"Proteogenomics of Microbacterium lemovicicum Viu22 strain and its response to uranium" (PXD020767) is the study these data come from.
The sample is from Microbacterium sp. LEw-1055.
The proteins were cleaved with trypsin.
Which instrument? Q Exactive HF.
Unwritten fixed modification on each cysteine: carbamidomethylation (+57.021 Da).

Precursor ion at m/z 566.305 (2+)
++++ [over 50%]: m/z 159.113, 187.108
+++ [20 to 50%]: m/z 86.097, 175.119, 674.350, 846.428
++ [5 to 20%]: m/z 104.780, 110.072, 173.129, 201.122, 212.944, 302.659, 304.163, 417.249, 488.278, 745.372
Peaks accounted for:
* 175.119 = y1
* 304.163 = y2
* 488.278 = y4
* 674.350 = y6
* 745.372 = y7
* 846.428 = y8
* 187.108 = b2
* 159.113 = a2
* 173.129 = internal VT-28
* 201.122 = internal VT
* 86.097 = Imm-L/I
Suggested sequence: SVVTAGELAER
Probability: 99%
Modifications: none
Chemical formula: C47H82N14O18
Calculated mass: 1130.5932 Da
Bond coverage: 7 of 10
Measured neutral mass: 1130.595 Da
Stretches of unproven order: S1-V2, G6-E7, L8-A9